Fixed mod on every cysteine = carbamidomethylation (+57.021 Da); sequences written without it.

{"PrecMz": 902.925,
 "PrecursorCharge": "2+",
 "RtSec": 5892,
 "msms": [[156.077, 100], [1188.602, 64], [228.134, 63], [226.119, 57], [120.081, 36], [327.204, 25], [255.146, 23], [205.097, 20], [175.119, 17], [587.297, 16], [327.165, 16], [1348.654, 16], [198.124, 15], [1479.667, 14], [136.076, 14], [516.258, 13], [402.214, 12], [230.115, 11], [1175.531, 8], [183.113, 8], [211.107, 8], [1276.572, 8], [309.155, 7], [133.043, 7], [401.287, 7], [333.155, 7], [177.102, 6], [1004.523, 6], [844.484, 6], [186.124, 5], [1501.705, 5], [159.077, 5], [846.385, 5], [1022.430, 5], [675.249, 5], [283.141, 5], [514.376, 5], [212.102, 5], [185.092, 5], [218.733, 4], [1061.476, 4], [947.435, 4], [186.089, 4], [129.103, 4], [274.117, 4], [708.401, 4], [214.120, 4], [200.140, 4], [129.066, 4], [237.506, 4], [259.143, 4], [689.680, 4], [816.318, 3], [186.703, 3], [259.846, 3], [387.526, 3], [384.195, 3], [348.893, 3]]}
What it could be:
#1 FGVPQTGGNTCVANFVH [99%]
Molecular formula: C79H117N23O24S
Explained intensity: 41%
Bond coverage: 12 of 16
Observed mass: 1803.835 Da
Order not fixed by the main ion series: F1-G2, P4-Q5, C11-V12
Peaks accounted for: 120.081: imm(F), 133.043: imm(C(cam)), 156.077: y1, 177.102: a2, 205.097: b2, 255.146: y2, 309.155: internal PQT-H2O, 327.165: internal PQT, 333.155: internal ANF, 402.214: y3, 516.258: y4, 587.297: y5, 846.385: y7, 947.435: y8, 1061.476: y9, 1175.531: y11, 1276.572: y12, 1501.705: y14

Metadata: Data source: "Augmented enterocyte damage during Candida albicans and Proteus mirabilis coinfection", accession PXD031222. Species listed for the study: Candida albicans and Proteus mirabilis HI4320. Recorded for this sample: strain: HI4320; medium: KBM cell culture medium; treatment: none (unconditioned medium); time: 5 h. The proteins underwent trypsin digestion. The measurements were made on Q Exactive HF.